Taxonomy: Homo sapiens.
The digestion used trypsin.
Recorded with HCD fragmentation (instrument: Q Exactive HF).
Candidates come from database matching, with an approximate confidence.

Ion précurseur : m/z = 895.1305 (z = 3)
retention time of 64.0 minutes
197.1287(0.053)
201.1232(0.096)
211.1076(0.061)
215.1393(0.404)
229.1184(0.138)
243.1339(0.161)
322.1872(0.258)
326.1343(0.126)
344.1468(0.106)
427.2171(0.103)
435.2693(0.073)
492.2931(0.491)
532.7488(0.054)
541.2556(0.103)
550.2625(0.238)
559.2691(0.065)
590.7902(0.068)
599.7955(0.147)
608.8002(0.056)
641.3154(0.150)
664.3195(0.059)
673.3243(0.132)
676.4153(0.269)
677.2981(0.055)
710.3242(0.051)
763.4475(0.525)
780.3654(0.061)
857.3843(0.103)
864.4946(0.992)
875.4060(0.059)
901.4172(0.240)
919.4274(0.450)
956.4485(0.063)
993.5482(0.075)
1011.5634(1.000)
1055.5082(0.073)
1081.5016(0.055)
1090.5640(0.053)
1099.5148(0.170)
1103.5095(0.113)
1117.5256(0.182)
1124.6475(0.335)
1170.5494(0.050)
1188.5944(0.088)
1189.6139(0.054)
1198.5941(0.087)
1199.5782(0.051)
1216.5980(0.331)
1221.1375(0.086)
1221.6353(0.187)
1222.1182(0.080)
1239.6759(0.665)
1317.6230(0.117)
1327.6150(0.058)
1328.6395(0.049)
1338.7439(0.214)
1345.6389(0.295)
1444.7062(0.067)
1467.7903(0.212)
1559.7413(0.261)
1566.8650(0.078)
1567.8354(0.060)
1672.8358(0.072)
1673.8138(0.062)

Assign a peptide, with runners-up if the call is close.
#1 EIFDSRGNPTVEVDLFTSK[+56.0262]GLFR, fairly high, 90%

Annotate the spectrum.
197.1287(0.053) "?"
201.1232(0.096) "int TV"
211.1076(0.061) "int VE-H2O"
215.1393(0.404) "a2"
229.1184(0.138) "int VE"
243.1339(0.161) "b2"
322.1872(0.258) "y2"
326.1343(0.126) "int EVD-H2O"
344.1468(0.106) "int EVD"
427.2171(0.103) "int PTVE"
435.2693(0.073) "y3"
492.2931(0.491) "y4"
532.7488(0.054) "?"
541.2556(0.103) "?"
550.2625(0.238) "b10-H2O++"
559.2691(0.065) "b10++"
590.7902(0.068) "?"
599.7955(0.147) "b11-H2O++"
608.8002(0.056) "b11++"
641.3154(0.150) "int PTVEVD"
664.3195(0.059) "b12-H2O++"
673.3243(0.132) "b12++"
676.4153(0.269) "y5"
677.2981(0.055) "?"
710.3242(0.051) "?"
763.4475(0.525) "y6"
780.3654(0.061) "b14++"
857.3843(0.103) "?"
864.4946(0.992) "y7"
875.4060(0.059) "?"
901.4172(0.240) "b8-H2O"
919.4274(0.450) "b8"
956.4485(0.063) "?"
993.5482(0.075) "y8-H2O"
1011.5634(1.000) "y8"
1055.5082(0.073) "?"
1081.5016(0.055) "?"
1090.5640(0.053) "?"
1099.5148(0.170) "b10-H2O"
1103.5095(0.113) "?"
1117.5256(0.182) "b10"
1124.6475(0.335) "y9"
1170.5494(0.050) "?"
1188.5944(0.088) "a11"
1189.6139(0.054) "?"
1198.5941(0.087) "b11-H2O"
1199.5782(0.051) "b11-NH3"
1216.5980(0.331) "b11"
1221.1375(0.086) "y21++"
1221.6353(0.187) "y21++ iso1"
1222.1182(0.080) "?"
1239.6759(0.665) "y10"
1317.6230(0.117) "?"
1327.6150(0.058) "?"
1328.6395(0.049) "?"
1338.7439(0.214) "y11"
1345.6389(0.295) "b12"
1444.7062(0.067) "b13"
1467.7903(0.212) "y12"
1559.7413(0.261) "b14"
1566.8650(0.078) "y13"
1567.8354(0.060) "?"
1672.8358(0.072) "?"
1673.8138(0.062) "?"

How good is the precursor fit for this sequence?
The calculated value is m/z 895.1291, and the resulting error is +1.6 ppm.

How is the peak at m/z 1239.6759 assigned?
The ion observed at m/z 1239.6759 is y10. It represents the last 10 residues (DLFTSKGLFR), charge 1+.

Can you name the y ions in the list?
y2, y3, y4, y5, y6, y7, y8, y9, y10, y11, y12, y13 and y21.

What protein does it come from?
Alpha-enolase (ENO1, P06733), residues 10 to 32.